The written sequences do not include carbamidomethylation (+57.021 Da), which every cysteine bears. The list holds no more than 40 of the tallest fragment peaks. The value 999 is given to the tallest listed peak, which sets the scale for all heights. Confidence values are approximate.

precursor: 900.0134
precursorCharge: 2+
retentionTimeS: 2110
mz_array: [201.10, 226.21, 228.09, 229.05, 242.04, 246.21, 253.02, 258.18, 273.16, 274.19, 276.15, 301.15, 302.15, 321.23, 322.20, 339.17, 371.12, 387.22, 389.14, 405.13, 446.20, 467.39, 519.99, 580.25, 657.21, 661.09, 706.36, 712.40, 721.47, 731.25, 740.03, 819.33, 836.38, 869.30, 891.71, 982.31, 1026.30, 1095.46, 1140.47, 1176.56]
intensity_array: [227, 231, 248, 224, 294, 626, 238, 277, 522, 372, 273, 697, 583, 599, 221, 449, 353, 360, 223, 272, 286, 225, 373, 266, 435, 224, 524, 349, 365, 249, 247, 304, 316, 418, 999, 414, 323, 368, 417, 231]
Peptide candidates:
  KPLKLEEVESAESIVK: 90%
Mods: none
Error: +1.9 ppm
Share of listed intensity explained: 24%
Bonds covered: 7 of 15
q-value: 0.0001
Source protein: Glutamate synthase [NADPH] large chain (gltA, P39812)
Protein's organism: Bacillus subtilis
Measured neutral mass: 1798.012 Da
Annotation: 226.21 is b2, 228.09 is y2-H2O, 246.21 is y2, 321.23 is b3-H2O, 339.17 is b3, 446.20 is y4, 467.39 is b4, 580.25 is b5, 731.25 is y13++, 836.38 is y15++

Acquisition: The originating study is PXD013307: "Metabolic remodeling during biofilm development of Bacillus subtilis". The sample is from Bacillus subtilis subsp. subtilis NCIB 3610 = ATCC 6051 = DSM 10. Conditions of this sample: strain: NCIB 3610; material: pellicle biofilm cells; time: 28 h. The protein sample was treated with trypsin for digestion. Dissociation method: HCD. MS2 resolution: low (0.5 m/z tolerance).